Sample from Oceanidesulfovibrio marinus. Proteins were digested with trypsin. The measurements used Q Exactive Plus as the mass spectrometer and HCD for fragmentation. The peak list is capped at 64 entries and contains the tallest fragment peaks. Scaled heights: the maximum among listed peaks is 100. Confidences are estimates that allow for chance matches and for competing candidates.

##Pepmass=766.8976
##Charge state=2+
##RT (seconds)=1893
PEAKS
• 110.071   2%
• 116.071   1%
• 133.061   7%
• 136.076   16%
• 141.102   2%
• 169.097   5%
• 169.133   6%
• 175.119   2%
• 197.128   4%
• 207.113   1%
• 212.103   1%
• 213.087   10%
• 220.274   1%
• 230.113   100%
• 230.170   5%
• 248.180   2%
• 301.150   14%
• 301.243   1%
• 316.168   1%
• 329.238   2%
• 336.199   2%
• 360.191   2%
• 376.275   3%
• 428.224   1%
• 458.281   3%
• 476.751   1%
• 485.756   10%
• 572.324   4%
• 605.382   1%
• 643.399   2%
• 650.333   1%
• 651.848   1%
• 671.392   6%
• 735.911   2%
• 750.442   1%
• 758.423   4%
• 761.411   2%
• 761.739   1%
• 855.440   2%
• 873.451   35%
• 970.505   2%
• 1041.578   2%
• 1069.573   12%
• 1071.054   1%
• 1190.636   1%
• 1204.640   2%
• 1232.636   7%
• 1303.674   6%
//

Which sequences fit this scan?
{"[TMT6plex]-VENVSDPVYAPN": "99%"}

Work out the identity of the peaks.
y(1) 133.061, imm Y 136.076, int AP-CO 141.102, int AP 169.097, int PV-CO 169.133, int PV 197.128, y(2)-H2O 212.103, y(2)-NH3 213.087, y(2) 230.113, tag ion 230.170, y(3) 301.150, a(1) 301.243, b(1) 329.238, int PVY 360.191, b(2) 458.281, b(3) 572.324, a(4) 643.399, b(4) 671.392, b(5) 758.423, b(6)-H2O 855.440, b(6) 873.451, b(7) 970.505, a(8) 1041.578, b(8) 1069.573, a(9) 1204.640, b(9) 1232.636, b(10) 1303.674

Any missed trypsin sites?
Count: 0.

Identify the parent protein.
Catalase (E8L03_01040, A0ABX6NAH3), residues 373 to 384 (other genes whose proteins hold it: 1).